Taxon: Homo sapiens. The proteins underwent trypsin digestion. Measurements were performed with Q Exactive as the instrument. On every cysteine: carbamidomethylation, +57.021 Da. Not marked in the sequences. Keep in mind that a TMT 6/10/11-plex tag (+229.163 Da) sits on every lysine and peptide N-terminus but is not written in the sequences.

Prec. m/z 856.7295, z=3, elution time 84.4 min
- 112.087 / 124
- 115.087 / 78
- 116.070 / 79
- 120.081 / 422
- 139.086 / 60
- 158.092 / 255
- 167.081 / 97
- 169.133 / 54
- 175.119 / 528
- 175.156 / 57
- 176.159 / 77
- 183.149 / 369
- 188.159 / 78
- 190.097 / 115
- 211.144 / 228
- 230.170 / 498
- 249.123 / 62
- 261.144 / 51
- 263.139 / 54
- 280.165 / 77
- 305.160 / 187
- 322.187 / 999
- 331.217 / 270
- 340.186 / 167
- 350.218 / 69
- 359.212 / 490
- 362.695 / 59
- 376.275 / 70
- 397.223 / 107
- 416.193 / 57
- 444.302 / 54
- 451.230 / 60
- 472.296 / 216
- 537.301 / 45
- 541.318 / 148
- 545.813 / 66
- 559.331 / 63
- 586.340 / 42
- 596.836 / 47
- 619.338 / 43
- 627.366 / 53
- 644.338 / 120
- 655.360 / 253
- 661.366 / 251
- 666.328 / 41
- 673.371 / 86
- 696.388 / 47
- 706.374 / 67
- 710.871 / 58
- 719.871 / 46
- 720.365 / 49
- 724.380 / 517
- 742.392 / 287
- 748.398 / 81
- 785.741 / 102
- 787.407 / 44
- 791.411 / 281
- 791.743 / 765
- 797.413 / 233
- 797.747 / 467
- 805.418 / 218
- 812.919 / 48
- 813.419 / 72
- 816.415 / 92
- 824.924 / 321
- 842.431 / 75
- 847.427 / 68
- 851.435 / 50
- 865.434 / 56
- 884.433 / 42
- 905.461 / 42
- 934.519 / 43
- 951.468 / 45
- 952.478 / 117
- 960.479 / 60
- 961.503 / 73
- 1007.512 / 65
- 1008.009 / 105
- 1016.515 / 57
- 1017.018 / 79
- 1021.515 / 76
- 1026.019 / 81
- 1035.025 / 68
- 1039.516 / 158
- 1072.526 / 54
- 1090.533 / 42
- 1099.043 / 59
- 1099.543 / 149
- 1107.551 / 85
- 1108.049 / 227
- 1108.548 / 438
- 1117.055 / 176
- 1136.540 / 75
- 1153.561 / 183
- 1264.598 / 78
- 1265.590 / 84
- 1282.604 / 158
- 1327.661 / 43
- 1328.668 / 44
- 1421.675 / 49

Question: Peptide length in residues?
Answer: 19 residues long.

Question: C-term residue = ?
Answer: R, arginine.

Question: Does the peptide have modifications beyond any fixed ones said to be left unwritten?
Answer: Yes. Mods: phosphorylation on S3 and phosphorylation on S5.

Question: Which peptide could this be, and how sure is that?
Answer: ELS(ph)NS(ph)PLRENSFGSPLEFR (firm, 98%)

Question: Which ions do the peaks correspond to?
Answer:
322.187  y2
175.119  y1
230.170  whole tag
359.212  b1
120.081  imm F
183.149  internal PL-CO
824.924  y14++
331.217  a1
158.092  y1-NH3
655.360  b4-H3PO4
661.366  y5
211.144  internal PL
805.418  y7
472.296  b2
305.160  y2-NH3
1153.561  y10
340.186  internal PLE
1039.516  y9
1282.604  y11
541.318  b3-H3PO4
112.087  imm R-NH3
644.338  y5-NH3
952.478  y8
816.415  y14-NH3++
748.398  y6
1264.598  y11-H2O
1021.515  y9-H2O
1136.540  y10-NH3
451.230  y3
444.302  a2
1421.675  y12-NH3
787.407  y7-H2O

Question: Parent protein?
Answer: Serine/arginine repetitive matrix protein 2 (SRRM2, Q9UQ35), residues 1316 to 1334.

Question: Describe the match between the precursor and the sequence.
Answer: That is an error of +0.2 ppm, since the calculated m/z is 856.7293.

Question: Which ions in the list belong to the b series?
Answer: b1 and b2.

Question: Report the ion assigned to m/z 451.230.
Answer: m/z 451.230: y3, the last 3 residues (EFR), charge 1+.